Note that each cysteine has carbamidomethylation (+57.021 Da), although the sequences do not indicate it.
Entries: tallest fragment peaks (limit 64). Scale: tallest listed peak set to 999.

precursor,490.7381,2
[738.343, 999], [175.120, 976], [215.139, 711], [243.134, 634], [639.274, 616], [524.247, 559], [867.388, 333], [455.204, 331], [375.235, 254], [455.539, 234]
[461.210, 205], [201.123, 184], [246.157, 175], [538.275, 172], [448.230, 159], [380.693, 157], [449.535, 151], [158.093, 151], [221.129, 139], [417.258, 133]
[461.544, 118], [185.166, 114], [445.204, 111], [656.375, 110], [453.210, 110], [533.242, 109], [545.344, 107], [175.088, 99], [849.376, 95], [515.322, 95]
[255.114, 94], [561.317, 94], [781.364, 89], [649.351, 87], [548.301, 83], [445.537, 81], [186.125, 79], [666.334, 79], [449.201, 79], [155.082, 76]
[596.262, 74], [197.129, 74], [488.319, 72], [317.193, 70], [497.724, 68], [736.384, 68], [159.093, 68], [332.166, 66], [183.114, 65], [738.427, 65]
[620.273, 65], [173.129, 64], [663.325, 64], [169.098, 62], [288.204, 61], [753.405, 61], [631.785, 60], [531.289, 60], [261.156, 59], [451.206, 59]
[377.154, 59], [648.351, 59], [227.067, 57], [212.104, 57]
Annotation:
mz,ion
738.343,y6
175.120,y1
215.139,a2
243.134,b2
639.274,y5
524.247,y4
867.388,y7
158.093,y1-NH3
453.210,y3
849.376,y7-H2O
449.201,int VDAY
Suggested sequence: LEVDAYDR
Confidence: confident
Chemical formula: C42H65N11O16
Monoisotopic mass: 979.4611 Da
Share of listed intensity explained: 49%
Bond coverage: 6 of 7
Organism: Chlamydomonas reinhardtii
Neutral mass: 979.462 Da

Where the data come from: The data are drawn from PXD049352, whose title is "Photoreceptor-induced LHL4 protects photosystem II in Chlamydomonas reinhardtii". In terms of species, the sample is from Chlamydomonas reinhardtii. Proteins were digested with trypsin. Data acquired on Orbitrap Exploris 480.